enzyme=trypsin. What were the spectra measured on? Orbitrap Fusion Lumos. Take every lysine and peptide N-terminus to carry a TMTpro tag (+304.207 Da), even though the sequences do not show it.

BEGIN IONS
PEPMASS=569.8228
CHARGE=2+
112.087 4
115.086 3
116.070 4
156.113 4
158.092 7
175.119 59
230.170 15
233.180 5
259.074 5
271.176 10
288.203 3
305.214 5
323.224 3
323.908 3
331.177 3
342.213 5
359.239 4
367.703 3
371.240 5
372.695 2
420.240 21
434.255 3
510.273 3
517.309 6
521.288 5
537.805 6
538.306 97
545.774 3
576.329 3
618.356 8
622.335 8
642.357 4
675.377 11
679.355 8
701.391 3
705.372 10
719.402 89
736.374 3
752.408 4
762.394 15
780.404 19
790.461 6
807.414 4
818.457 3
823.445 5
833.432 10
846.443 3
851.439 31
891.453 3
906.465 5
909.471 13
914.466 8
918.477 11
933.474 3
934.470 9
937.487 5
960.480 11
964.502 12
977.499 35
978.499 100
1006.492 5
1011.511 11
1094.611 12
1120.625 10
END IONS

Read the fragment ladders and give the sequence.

With a charge of 2+, the precursor at m/z 569.8228 amounts to 1137.631 Da as a neutral molecule.

The y series is read from the C-terminus and starts from water plus a proton (19.018):
y1 175.119: +156.101 = R
y2 288.203: +113.084 = L/I
y3 359.239: +71.036 = A
y5 517.309: +158.070 = possibly A + S, or G + T (order not shown)
y6 618.356: +101.047 = T
y7 719.402: +101.046 = T
Taking the last y ion from MH+ leaves 419.24 = D with the terminal +304.21

b series read N-terminus first; origin at a proton (1.007):
b1 420.240: +419.233 = D with the terminal +304.21
b2 521.288: +101.048 = T
b3 622.335: +101.047 = T
b4 679.355: +57.020 = G
b5 780.404: +101.049 = T
b6 851.439: +71.035 = A
Remainder from the last b ion to MH+ minus water: 269.19 = possibly L/I + R (order not shown)

Matched to DTTGTALR, 1137.631 Da calc. The ladders do not distinguish L from I.

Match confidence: confident
Labelled peaks:
- y1+, 175.119
- y2+, 288.203
- y3+, 359.239
- y5+, 517.309
- y6+, 618.356
- y7+, 719.402
- b1+, 420.240
- b2+, 521.288
- b3+, 622.335
- b4+, 679.355
- b5+, 780.404
- b6+, 851.439
- y1-NH3+, 158.092
- y2-NH3+, 271.176
- y3-NH3+, 342.213
- y7-H2O+, 701.391
- b5-H2O+, 762.394
- b6-H2O+, 833.432
- a5+, 752.408
- a6+, 823.445
- Imm-R-NH3, 112.087
- tag ion, 305.214